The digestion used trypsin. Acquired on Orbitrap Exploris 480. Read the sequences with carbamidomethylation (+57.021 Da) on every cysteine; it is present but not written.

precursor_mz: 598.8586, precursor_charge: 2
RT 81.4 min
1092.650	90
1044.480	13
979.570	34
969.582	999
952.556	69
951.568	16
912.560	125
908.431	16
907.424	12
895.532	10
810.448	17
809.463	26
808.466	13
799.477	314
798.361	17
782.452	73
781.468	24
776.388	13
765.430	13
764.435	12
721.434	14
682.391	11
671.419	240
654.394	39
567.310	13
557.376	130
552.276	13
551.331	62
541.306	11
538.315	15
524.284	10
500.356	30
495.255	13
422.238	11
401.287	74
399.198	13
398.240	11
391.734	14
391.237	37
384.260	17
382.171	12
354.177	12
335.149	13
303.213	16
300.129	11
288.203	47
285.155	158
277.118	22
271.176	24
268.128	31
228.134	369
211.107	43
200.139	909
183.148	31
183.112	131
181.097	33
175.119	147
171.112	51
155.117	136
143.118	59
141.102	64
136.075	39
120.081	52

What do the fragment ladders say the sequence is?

The neutral mass is 1195.703 Da for the 2+ precursor at m/z 598.8586.

y ladder as read from the C-terminus, with water plus a proton (19.018) as the base:
y1 175.119: +156.101 = R
y2 288.203: +113.084 = L/I
y3 401.287: +113.084 = L/I
y4 500.356: +99.069 = V
y5 557.376: +57.020 = G
y6 671.419: +114.043 = N
y7 799.477: +128.058 = Q
y8 912.560: +113.083 = L/I
y9 969.582: +57.022 = G
MH+ minus the last y ion: 227.13 = possibly A + R, or L/I + N, or Q + V

The b series is read from the N-terminus and starts from a proton (1.007):
b2 228.134: +227.127 = possibly A + R, or L/I + N, or Q + V
b3 285.155: +57.021 = G
b4 398.240: +113.085 = L/I

Combined: <gap 227.127>GLQNGVLLR. These steps give only the mass of each gap. I and L are not distinguished.

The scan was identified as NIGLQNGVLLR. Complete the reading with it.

227.127: NI, 227.127 by calculation
The whole peptide comes to 1195.704 Da, against 1195.703 measured.

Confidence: very strong, 99%
Peak identities:
mz,ion
969.58,y9
200.14,a2
228.13,b2
799.48,y7
671.42,y6
285.16,b3
175.12,y1
557.38,y5
912.56,y8
401.29,y3
782.45,y7-NH3
952.56,y9-NH3
143.12,int IG-CO
171.11,int IG
288.20,y2
211.11,b2-NH3
654.39,y6-NH3
268.13,b3-NH3
500.36,y4
271.18,y2-NH3
384.26,y3-NH3
391.73,y7-NH3^2
399.20,int QNGV
300.13,int QNG
398.24,b4
895.53,y8-NH3